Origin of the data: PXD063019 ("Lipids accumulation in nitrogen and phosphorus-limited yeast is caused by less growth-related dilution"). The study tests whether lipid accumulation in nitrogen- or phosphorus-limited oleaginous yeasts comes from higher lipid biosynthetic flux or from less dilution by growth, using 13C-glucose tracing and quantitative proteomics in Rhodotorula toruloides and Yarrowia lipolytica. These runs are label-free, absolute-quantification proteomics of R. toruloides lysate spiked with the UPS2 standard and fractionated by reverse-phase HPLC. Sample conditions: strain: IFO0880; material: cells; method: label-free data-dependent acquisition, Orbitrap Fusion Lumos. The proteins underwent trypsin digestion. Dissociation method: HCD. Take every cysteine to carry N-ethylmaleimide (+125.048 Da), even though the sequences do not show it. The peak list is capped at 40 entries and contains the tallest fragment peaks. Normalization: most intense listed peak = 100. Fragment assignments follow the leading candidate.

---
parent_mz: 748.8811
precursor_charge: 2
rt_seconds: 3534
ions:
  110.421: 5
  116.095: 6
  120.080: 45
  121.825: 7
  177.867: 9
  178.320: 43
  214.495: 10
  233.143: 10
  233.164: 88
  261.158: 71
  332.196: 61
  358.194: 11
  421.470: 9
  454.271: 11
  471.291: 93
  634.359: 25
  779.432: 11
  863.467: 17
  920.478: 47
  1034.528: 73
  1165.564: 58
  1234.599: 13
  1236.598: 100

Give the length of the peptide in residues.
Its length is 13 residues.

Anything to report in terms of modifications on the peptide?
The answer is no.

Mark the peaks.
120.080: Imm-F; 233.164: a2; 261.158: b2; 332.196: b3; 454.271: y4-NH3; 471.291: y4; 634.359: y5; 863.467: y7; 920.478: y8; 1034.528: y9; 1165.564: y10; 1236.598: y11

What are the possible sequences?
FLAMNGTQYPNIK [very high, 99%]

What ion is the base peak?
Peak at m/z 1236.598, assigned y11: the last 11 residues (AMNGTQYPNIK), charge 1+.

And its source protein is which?
histidine--tRNA ligase (AAT19DRAFT_8575, A0A2T0AHM0, Rhodotorula toruloides), residues 171 to 183; number of other genes with the same peptide: 3.